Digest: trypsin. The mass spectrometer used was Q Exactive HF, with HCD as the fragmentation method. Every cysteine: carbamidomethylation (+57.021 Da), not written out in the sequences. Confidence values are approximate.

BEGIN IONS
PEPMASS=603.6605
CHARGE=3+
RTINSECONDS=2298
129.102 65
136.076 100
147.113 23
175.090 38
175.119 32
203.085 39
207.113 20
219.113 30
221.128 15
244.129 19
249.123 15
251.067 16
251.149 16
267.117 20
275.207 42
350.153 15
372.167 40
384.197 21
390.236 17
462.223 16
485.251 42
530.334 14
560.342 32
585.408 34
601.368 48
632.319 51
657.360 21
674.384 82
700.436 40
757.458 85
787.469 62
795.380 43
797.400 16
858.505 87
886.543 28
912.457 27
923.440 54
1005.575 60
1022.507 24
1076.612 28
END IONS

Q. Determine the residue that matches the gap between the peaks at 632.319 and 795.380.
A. The separation is 163.061, consistent with tyrosine (Y) at residue mass 163.063.

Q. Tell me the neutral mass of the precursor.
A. The neutral mass is 1807.960 Da, from (m/z − 1.00728) × 3.

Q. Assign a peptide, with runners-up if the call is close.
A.
#1 SFHIFYQVLNGLDKK	99%

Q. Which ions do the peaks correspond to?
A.
mz,ion
129.102,y1-H2O
136.076,immonium Y
147.113,y1
207.113,a2
244.129,internal DK
251.149,internal HI
275.207,y2
372.167,b3
390.236,y3
462.223,b7++
485.251,b4
560.342,y5
632.319,b5
657.360,y6-NH3
674.384,y6
787.469,y7
795.380,b6
886.543,y8
923.440,b7
1022.507,b8

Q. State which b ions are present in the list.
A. b3, b4, b5, b6, b7 and b8.

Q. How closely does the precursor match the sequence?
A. The error is -1.3 ppm, given a calculated m/z of 603.6613.

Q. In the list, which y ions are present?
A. y1, y2, y3, y5, y6, y7 and y8.